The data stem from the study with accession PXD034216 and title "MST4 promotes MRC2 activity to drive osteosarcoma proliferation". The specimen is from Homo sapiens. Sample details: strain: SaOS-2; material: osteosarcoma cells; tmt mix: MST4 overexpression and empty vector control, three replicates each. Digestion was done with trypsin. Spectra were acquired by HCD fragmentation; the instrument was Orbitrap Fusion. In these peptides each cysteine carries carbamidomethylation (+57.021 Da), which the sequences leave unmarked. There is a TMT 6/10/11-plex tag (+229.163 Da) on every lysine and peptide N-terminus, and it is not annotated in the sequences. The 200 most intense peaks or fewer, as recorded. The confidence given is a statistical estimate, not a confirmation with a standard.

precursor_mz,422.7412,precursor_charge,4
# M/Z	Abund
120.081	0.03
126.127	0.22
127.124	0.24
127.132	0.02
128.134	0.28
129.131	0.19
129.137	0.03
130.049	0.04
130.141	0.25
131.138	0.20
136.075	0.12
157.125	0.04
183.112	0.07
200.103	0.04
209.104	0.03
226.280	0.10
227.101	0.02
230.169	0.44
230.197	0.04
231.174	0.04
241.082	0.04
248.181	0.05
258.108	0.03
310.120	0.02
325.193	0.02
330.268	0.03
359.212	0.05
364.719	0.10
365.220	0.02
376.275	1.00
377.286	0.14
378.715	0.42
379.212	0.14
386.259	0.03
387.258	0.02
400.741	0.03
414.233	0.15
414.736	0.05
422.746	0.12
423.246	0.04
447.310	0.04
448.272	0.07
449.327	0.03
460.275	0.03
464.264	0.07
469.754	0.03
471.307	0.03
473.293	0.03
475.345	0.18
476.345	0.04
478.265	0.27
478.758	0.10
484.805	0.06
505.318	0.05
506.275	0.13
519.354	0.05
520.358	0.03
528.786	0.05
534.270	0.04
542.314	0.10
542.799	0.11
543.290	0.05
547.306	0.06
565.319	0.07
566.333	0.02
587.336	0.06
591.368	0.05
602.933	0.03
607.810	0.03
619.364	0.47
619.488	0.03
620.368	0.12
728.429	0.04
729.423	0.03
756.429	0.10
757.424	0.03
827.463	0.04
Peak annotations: y1 +K at 376.275, y2 +V at 475.345, b1 +E at 359.212, b2 +F at 506.275, b3 +L at 619.364, b4 +H at 756.429, b4++ at 378.715, b5 +A at 827.463, b5++ at 414.233, b6++ +Q at 478.265, b6-NH3++ at 469.754, b7-NH3++ at 534.270, a3 at 591.368, a4 at 728.429, internal-AQ at 200.103, internal-HA at 209.104, internal-QE at 258.108, imm. F at 120.081, cleaved tag at 230.169, reporter at 126.127, reporter at 127.124, reporter at 127.132, reporter at 128.134, reporter at 129.131, reporter at 129.137, reporter at 130.141, reporter at 131.138, cleaved tag 13C at 231.174, b4++ 13C at 379.212, b5++ 13C at 414.736, y2 13C at 476.345, b3 13C at 620.368
Proposed peptide: EFLHAQEEVK [near certain, 99%]
Elemental formula: C71[13C]8H124N16[15N]2O22
Calculated mass: 1686.9347 Da
Mass error: +0.6 ppm
Explained intensity: 70%
Bond coverage: 8 of 9
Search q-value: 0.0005
Protein match: 26S proteasome regulatory subunit 6B (PSMC4, P43686)
Position in protein: 71-80